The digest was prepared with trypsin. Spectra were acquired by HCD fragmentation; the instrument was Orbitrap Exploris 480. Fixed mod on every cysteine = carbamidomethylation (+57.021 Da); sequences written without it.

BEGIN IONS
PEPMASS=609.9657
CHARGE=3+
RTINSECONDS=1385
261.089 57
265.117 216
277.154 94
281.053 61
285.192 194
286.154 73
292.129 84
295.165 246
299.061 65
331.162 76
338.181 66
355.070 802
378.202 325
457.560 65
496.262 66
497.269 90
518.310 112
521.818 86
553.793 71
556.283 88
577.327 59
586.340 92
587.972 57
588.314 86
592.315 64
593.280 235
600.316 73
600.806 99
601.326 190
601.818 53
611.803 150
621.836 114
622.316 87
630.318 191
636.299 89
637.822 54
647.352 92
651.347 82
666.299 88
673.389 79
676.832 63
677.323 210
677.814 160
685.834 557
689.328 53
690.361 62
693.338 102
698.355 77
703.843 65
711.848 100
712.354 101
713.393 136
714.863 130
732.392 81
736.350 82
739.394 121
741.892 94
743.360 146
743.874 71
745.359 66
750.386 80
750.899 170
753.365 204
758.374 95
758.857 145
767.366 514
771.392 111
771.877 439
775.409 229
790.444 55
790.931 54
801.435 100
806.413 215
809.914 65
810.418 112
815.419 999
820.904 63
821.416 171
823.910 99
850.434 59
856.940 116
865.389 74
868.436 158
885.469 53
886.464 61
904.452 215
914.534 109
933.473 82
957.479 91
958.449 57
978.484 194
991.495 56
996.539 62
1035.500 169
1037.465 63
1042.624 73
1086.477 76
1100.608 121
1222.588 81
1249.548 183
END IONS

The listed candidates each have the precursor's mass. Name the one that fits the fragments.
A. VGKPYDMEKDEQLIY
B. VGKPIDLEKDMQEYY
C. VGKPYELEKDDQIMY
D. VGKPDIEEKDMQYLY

The answer is D. Matching b and y ions: 4 for A, 2 for B, 4 for C and 10 for D.

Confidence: 99%
Peak identities:
m/z 295.165: y2
m/z 285.192: b3
m/z 497.269: b5
m/z 739.394: b7
m/z 868.436: b8
m/z 996.539: b9
m/z 556.283: b10 2+
m/z 685.834: b12 2+
m/z 767.366: b13 2+
m/z 823.910: b14 2+
m/z 277.154: y2-H2O
m/z 850.434: b8-H2O
m/z 676.832: b12-H2O 2+
m/z 677.323: b12-NH3 2+
m/z 758.374: b13-H2O 2+
m/z 758.857: b13-NH3 2+